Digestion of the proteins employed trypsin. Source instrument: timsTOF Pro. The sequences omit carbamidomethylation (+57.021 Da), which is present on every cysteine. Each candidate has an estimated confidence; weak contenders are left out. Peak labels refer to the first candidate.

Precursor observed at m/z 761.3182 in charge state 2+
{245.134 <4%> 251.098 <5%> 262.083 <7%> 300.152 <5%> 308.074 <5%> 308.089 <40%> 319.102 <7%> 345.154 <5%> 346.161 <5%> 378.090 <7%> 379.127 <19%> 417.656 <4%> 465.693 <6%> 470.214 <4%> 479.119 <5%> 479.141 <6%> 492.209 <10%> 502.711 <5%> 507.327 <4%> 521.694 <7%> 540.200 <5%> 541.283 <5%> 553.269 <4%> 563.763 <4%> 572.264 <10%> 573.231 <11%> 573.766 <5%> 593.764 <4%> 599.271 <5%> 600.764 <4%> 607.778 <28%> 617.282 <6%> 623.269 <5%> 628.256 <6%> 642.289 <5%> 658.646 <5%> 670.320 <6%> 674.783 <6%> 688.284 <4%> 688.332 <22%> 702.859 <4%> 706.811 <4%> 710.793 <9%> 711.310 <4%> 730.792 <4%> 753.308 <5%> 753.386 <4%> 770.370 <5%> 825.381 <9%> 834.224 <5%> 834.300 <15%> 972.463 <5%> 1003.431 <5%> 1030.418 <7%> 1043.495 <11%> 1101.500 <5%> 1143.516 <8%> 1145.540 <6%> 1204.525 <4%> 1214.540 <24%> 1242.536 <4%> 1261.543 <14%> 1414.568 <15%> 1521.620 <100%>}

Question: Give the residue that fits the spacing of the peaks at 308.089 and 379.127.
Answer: Between the peaks lies a gap of 71.038, matching alanine (A), for which the residue mass is 71.037.

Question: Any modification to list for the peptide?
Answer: No, nothing to report.

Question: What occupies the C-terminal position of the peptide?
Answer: Glutamate [E].

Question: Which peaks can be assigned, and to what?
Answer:
m/z 308.089: y2
m/z 379.127: y3
m/z 492.209: y4
m/z 688.332: y6
m/z 825.381: y7
m/z 972.463: y8
m/z 1043.495: y9
m/z 710.793: y12 2+
m/z 262.083: b2
m/z 319.102: b3
m/z 479.141: b4
m/z 834.300: b7
m/z 417.656: b7 2+
m/z 1030.418: b9
m/z 1143.516: b10
m/z 572.264: b10 2+
m/z 1214.540: b11
m/z 607.778: b11 2+
m/z 670.320: y6-H2O
m/z 1242.536: y11-H2O
m/z 1521.620: precursor
m/z 378.090: int. CGC

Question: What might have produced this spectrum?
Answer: {"TCGCAFHPVLACE": "very strong, 99%"}

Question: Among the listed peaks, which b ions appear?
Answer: b2, b3, b4, b7, b9, b10 and b11.

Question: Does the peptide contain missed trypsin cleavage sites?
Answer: No site was missed.

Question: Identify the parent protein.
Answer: MarR-family transcriptional regulator (CCNA_00939, A0A0H3C601), residues 119 to 131.